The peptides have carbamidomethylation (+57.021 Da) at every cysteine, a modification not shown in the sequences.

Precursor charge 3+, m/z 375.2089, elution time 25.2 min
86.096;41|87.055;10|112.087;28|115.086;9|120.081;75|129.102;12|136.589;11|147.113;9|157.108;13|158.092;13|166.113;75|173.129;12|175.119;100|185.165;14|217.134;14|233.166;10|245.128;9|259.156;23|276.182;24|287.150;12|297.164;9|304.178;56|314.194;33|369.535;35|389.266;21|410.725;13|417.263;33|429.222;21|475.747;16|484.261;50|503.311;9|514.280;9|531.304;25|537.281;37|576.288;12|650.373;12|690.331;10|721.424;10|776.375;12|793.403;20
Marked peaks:
175.12 y1 +R
166.11 y2^2 +R
297.16 y4^2 +FD
410.73 y6^2 +LN
484.26 y7^2 +F
304.18 b2 +RF
417.26 b3 +L
531.30 b4 +N
793.40 b6 +FD
157.11 y1-H2O
158.09 y1-NH3
314.19 y2-NH3
429.22 y3-NH3
576.29 y4-NH3
690.33 y5-NH3
475.75 y7-NH3^2
287.15 b2-NH3
514.28 b4-NH3
776.38 b6-NH3
276.18 a2
389.27 a3
503.31 a4
369.54 parent-NH3^3
86.10 imm. L/I
87.06 imm. N
112.09 imm. R-NH3
120.08 imm. F
Candidates:
1. RFLNFDRR (confidence 99%)
Formula: C50H78N18O12
Matched intensity: 81%
Cleavages seen: 6 of 7
Observed mass: 1122.605 Da
Residues the ladder does not order: F5-D6

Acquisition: The sample analysed here came from Toxoplasma gondii ME49. Recorded for this sample: strain: ME49; extract: in-gel tryptic digest. Enzyme: trypsin. Instrument: Orbitrap Eclipse.